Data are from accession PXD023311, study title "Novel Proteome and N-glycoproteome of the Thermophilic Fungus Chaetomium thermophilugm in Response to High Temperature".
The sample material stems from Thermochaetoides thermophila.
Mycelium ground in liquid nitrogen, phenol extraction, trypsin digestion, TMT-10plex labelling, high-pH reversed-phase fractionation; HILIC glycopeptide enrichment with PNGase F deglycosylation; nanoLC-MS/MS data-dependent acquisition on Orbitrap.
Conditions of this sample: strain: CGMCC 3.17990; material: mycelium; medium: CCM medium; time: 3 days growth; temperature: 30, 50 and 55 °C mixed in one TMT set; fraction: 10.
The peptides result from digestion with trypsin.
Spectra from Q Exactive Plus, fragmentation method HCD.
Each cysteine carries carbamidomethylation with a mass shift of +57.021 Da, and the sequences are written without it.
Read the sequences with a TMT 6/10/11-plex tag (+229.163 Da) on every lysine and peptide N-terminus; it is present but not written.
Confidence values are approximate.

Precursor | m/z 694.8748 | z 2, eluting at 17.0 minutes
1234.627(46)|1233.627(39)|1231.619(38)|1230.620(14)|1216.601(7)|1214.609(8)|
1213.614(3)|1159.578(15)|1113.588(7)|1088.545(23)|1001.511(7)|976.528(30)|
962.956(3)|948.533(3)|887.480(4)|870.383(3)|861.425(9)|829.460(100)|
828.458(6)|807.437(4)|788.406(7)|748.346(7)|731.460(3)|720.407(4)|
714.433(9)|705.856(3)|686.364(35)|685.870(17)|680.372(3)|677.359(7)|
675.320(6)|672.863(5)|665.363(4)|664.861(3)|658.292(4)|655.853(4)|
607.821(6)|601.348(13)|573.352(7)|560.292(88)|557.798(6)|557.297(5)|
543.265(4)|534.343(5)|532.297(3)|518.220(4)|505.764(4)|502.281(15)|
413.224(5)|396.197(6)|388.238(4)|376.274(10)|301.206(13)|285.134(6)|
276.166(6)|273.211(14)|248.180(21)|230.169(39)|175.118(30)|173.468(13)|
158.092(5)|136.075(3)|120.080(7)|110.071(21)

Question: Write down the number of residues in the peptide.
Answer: It contains 10 residues.

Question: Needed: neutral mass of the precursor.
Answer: The neutral mass is 1387.735 Da, from (m/z − 1.00728) × 2.

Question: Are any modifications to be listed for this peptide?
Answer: No modifications to list.

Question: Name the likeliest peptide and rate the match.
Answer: ASNVLDFHTR [very high, 99%]

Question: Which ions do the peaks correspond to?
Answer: 110.071 -> imm H, 120.080 -> imm F, 158.092 -> y1-NH3, 175.118 -> y1, 230.169 -> tag ion, 273.211 -> a1, 276.166 -> y2, 285.134 -> internal FH, 301.206 -> b1, 388.238 -> b2, 396.197 -> y3-NH3, 413.224 -> y3, 502.281 -> b3, 543.265 -> y4-NH3, 557.297 -> b8 2+, 557.798 -> b8 2+ iso1, 560.292 -> y4, 573.352 -> a4, 601.348 -> b4, 607.821 -> b9 2+, 658.292 -> y5-NH3, 675.320 -> y5, 685.870 -> parent-H2O 2+, 686.364 -> parent-NH3 2+, 714.433 -> b5, 788.406 -> y6, 829.460 -> b6, 948.533 -> a7, 976.528 -> b7, 1001.511 -> y8, 1088.545 -> y9, 1113.588 -> b8